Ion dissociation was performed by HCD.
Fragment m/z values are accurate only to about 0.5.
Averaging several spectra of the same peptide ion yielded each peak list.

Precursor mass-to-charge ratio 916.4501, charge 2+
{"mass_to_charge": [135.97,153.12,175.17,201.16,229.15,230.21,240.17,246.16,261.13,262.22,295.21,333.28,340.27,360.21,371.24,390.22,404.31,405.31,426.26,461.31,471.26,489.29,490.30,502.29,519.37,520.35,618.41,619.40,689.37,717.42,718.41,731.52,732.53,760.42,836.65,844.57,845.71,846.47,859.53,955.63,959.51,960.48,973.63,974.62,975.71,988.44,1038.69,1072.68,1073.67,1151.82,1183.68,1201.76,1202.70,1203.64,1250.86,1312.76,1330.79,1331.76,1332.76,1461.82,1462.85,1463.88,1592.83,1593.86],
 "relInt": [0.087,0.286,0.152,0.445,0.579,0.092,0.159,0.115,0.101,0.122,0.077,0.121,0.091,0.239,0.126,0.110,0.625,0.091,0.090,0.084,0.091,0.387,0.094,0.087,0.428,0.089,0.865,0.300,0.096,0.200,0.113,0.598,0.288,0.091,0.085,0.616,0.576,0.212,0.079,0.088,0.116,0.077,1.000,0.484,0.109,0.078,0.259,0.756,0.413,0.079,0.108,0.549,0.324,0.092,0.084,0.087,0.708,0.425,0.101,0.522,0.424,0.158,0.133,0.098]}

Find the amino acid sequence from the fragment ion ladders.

The precursor ion at m/z 916.4501 carries charge 2+, so its neutral mass is 1830.886 Da.

y ladder from the C-terminus, baseline water + proton = 19.018:
y1 175.17: +156.15 = R
y2 262.22: +87.05 = S
y3 333.28: +71.06 = A
y4 404.31: +71.03 = A
y5 519.37: +115.06 = D
y6 618.41: +99.04 = V
y7 731.52: +113.11 = L/I
y8 844.57: +113.05 = L/I
y9 973.63: +129.06 = E
y10 1072.68: +99.05 = V
y11 1201.76: +129.08 = E
y12 1330.79: +129.03 = E
y13 1461.82: +131.03 = M
y14 1592.83: +131.01 = M
MH+ - last y ion: 239.06 = residues not identified by this step

Take a proton (1.007) as the start and read the b series from the N-terminus:
b? 240.17: +239.16 = residues not identified by this step
b? 371.24: +131.07 = M
b? 502.29: +131.05 = M
b? 760.42: +258.13 = a mass that would fit E + E
b? 859.53: +99.11 = V
b? 988.44: +128.91 = E

These singly charged ions give only part of the sequence: {239.16}MMEEVELLVDAASR. Read L as L or I.

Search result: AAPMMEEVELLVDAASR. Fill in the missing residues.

Gap 239.16 -> AAP (239.127)
The whole peptide comes to 1830.886 Da, against 1830.886 measured.

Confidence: 0.99
Ion assignments: 175.17 -> y1, 240.17 -> b3, 262.22 -> y2, 333.28 -> y3, 371.24 -> b4, 404.31 -> y4, 405.31 -> y4 M+1, 502.29 -> b5, 519.37 -> y5, 520.35 -> y5 M+1, 618.41 -> y6, 619.40 -> y6 M+1, 731.52 -> y7, 732.53 -> y7 M+1, 760.42 -> b7, 836.65 -> y15-H2O^2, 844.57 -> y8, 859.53 -> b8, 955.63 -> y9-H2O, 973.63 -> y9, 974.62 -> y9 M+1, 988.44 -> b9, 1072.68 -> y10, 1073.67 -> y10 M+1, 1183.68 -> y11-H2O, 1201.76 -> y11, 1202.70 -> y11 M+1, 1312.76 -> y12-H2O, 1330.79 -> y12, 1331.76 -> y12 M+1, 1461.82 -> y13, 1462.85 -> y13 M+1, 1592.83 -> y14, 1593.86 -> y14 M+1